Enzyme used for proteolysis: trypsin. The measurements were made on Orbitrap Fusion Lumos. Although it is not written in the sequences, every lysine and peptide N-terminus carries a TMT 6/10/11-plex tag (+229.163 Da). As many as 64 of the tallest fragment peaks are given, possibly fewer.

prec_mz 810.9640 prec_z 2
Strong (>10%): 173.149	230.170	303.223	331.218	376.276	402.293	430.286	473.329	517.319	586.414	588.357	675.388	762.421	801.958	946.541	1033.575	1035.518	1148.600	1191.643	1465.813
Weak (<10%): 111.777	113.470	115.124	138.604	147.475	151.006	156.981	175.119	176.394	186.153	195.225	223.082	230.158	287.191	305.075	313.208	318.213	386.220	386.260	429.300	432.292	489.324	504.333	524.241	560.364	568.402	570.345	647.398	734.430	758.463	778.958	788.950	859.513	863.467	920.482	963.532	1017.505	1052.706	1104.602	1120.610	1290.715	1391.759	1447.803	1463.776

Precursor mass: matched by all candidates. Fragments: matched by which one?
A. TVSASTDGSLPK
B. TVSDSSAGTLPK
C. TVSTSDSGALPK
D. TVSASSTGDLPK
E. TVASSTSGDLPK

Candidate D, TVSASSTGDLPK. Matched b and y ions: 15 for A, 11 for B, 11 for C, 20 for D and 17 for E.

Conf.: almost certain, 99%
Ions assigned:
* 230.170 = intact tag
* 303.223 = a1
* 331.218 = b1
* 376.276 = y1
* 402.293 = a2
* 430.286 = b2
* 473.329 = y2
* 489.324 = a3
* 517.319 = b3
* 560.364 = a4
* 568.402 = y3-H2O
* 570.345 = b4-H2O
* 586.414 = y3
* 588.357 = b4
* 647.398 = a5
* 675.388 = b5
* 734.430 = a6
* 758.463 = y5
* 762.421 = b6
* 801.958 = prec-H2O++
* 859.513 = y6
* 863.467 = b7
* 920.482 = b8
* 946.541 = y7
* 1017.505 = b9-H2O
* 1033.575 = y8
* 1035.518 = b9
* 1104.602 = y9
* 1120.610 = a10
* 1148.600 = b10
* 1191.643 = y10
* 1290.715 = y11